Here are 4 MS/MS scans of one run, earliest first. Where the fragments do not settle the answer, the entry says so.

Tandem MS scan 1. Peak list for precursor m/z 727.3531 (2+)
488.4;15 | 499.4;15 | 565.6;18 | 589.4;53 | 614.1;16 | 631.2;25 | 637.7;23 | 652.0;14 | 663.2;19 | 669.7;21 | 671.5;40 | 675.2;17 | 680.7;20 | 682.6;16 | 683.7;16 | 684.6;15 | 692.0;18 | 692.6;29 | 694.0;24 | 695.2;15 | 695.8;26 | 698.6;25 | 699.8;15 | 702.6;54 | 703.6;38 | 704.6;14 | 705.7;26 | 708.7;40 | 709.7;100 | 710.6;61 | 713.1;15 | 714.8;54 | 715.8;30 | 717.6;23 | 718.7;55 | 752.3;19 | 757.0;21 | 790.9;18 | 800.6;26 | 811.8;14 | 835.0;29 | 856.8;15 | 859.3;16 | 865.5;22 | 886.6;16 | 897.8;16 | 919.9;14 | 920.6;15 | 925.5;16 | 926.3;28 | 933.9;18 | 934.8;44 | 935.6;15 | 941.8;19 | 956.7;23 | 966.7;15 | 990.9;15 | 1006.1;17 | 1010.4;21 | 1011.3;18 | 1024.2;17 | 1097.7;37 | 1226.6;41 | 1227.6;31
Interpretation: no confident match

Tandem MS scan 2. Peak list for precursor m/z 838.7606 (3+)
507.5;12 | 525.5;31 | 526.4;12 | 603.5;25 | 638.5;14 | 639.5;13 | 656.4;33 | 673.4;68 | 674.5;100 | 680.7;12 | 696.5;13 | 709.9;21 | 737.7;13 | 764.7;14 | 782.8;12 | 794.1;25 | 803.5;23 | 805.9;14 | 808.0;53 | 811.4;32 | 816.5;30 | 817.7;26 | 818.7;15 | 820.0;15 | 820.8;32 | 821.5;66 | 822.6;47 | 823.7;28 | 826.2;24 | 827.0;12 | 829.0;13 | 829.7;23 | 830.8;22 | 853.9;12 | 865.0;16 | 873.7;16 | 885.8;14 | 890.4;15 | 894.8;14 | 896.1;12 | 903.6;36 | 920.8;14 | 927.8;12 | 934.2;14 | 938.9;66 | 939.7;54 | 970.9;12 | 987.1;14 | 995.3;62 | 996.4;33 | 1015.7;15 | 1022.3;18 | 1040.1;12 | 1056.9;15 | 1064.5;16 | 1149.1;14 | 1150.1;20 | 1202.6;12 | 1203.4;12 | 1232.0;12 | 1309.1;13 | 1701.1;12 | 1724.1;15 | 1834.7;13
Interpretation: unassigned

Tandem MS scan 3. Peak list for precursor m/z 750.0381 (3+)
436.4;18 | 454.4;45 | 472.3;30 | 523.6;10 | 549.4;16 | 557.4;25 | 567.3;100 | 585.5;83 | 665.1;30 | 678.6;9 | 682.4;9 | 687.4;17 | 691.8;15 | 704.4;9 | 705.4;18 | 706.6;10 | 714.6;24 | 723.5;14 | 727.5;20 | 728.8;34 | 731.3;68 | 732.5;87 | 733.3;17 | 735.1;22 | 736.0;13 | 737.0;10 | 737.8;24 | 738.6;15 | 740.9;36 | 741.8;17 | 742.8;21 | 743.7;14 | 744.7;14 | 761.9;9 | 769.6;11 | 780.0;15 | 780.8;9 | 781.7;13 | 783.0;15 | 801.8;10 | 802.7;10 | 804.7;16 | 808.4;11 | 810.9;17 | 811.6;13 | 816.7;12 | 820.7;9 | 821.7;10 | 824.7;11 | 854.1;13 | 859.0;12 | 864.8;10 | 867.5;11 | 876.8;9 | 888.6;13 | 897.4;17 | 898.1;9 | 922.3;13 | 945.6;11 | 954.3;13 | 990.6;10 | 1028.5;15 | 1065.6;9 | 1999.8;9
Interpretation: no peptide assigned

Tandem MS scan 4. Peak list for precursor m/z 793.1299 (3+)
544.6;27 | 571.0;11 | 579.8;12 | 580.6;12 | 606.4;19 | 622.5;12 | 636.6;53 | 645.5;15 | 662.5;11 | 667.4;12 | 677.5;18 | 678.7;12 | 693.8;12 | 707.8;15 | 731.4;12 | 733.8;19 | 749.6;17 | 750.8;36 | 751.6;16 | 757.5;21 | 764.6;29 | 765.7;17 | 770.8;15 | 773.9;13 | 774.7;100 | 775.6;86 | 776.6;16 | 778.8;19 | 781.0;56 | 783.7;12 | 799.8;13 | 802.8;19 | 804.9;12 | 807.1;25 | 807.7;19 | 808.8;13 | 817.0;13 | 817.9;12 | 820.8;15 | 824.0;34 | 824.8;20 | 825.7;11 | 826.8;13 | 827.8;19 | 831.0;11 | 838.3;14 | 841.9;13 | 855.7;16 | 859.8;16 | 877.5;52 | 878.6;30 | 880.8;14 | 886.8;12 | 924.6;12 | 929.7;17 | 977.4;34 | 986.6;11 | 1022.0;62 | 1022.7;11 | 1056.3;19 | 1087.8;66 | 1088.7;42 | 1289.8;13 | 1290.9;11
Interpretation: no peptide assigned

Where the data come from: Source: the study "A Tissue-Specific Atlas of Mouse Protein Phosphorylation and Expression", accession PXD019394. The sample originates from Mus musculus. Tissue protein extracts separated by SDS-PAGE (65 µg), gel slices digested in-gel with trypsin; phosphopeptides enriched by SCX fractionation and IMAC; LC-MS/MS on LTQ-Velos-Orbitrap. Sample conditions: run type: fraction series; material: brain; extract: whole proteome, in-gel tryptic digest; fraction: 1. Digested with trypsin. The fragmentation method was CID. Low-resolution MS/MS; allow 0.5 m/z on fragment masses.